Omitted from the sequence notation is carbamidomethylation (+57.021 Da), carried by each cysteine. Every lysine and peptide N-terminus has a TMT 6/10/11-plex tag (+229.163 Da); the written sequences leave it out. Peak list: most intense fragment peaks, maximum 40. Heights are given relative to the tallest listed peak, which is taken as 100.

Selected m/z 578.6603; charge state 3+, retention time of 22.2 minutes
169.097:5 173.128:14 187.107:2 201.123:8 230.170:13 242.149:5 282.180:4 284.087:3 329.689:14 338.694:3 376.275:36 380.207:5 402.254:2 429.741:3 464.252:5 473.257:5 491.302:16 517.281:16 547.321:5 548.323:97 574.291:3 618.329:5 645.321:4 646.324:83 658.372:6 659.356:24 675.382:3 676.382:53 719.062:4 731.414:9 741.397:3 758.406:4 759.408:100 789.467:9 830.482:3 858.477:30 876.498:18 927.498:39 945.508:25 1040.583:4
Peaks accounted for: 376.275 y1+ | 491.302 y2+ | 548.323 y3+ | 676.382 y4+ | 338.694 y4++ | 789.467 y5+ | 876.498 y6+ | 402.254 b2+ | 517.281 b3+ | 646.324 b4+ | 759.408 b5+ | 858.477 b6+ | 945.508 b7+ | 658.372 y4-H2O+ | 659.356 y4-NH3+ | 329.689 y4-H2O++ | 741.397 b5-H2O+ | 927.498 b7-H2O+ | 1040.583 b8-H2O+ | 618.329 a4+ | 731.414 a5+ | 830.482 a6+ | 169.097 int(VS-H2O) | 173.128 int(SL-CO) | 187.107 int(VS) | 201.123 int(SL) | 242.149 int(LQ) | 230.170 intact tag
Ranked matches:
- TADELVSLQGDK, almost certain
PTMs: only the fixed ones; Theoretical neutral mass: 1732.9613 Da; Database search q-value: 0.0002; Source protein: Replication protein A subunit (CTHT_0051760, G0SDH1); Species: Chaetomium thermophilum; Observed mass: 1732.959 Da

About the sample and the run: Species of origin: Thermochaetoides thermophila. Experimental condition: strain: CGMCC 3.17990; material: mycelium; medium: CCM medium; time: 3 days growth; temperature: 30, 50 and 55 °C mixed in one TMT set; fraction: 9. The digestion used trypsin. For these measurements the instrument was Q Exactive Plus and fragmentation was done by HCD.